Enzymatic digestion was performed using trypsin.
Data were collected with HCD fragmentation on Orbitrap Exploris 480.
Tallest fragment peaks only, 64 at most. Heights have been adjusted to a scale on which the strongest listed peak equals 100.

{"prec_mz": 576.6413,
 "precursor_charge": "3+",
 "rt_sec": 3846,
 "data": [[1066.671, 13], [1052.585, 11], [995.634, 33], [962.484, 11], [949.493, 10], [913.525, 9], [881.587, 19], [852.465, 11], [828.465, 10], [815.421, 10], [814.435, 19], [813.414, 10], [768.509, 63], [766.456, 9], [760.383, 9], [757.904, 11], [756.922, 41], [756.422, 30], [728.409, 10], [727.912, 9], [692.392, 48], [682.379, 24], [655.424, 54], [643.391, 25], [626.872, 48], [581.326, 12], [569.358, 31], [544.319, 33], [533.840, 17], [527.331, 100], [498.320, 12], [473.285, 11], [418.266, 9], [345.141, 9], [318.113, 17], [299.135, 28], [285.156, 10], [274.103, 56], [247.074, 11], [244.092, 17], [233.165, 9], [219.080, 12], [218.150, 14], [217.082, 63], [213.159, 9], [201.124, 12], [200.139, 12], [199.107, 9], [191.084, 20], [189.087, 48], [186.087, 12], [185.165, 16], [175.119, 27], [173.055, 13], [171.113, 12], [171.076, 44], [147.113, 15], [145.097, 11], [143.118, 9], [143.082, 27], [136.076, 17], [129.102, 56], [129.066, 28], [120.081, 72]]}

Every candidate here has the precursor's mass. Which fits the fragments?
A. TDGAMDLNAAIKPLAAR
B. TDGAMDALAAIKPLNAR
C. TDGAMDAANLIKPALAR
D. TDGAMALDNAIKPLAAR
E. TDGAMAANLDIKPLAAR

Option C: TDGAMDAANLIKPALAR. Matching the b and y ions to the spectrum gives 12 for A, 12 for B, 17 for C, 11 for D and 11 for E.

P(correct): 0.99
Peak identities: 129.066 [GA internal], 143.082 [AA internal], 173.055 [DG internal], 175.119 [y1], 186.087 [AN internal], 189.087 [a2], 217.082 [b2], 219.080 [MD-CO internal], 244.092 [DGA internal], 247.074 [MD internal], 274.103 [b3], 318.113 [AMD internal], 345.141 [b4], 498.320 [y9^2+], 527.331 [y5], 533.840 [y10^2+], 569.358 [y11^2+], 626.872 [y12^2+], 655.424 [y6], 692.392 [y13^2+], 727.912 [y14^2+], 728.409 [y14^2+ 13C], 756.422 [y15^2+], 756.922 [y15^2+ 13C], 768.509 [y7], 881.587 [y8], 995.634 [y9], 1066.671 [y10]